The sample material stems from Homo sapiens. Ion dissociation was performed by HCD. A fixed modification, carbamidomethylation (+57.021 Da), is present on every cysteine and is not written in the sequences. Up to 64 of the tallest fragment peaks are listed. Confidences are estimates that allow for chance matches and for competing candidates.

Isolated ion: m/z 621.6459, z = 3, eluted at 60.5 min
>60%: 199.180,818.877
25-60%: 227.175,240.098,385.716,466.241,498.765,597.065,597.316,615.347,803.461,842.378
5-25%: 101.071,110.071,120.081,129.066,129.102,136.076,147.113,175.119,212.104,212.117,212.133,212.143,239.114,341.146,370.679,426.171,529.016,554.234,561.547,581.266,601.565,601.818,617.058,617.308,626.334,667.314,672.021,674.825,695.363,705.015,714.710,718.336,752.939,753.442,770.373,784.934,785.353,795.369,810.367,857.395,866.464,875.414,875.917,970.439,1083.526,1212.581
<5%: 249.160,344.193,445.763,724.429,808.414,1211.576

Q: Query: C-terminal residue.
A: Arginine (R)

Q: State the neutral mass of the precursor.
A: Result 1861.916 Da; calc: (m/z − 1.00728) × 3.

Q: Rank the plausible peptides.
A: LISNSHQLQGGFDGYAR
Assignment confidence: 0.99

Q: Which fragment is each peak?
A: Imm-Q = 101.071, Imm-H = 110.071, Imm-F = 120.081, Imm-Y = 136.076, y1 = 175.119, a2 = 199.180, b2 = 227.175, internal-SNSH = 426.171, y4 = 466.241, y5 = 581.266, y12^2 = 674.825, y13^2 = 718.336, y7 = 785.353, y15-17^2 = 810.367, y15^2 = 818.877, y8 = 842.378, y16^2 = 875.414, y16^2+i = 875.917, y9 = 970.439, y10 = 1083.526, y11 = 1211.576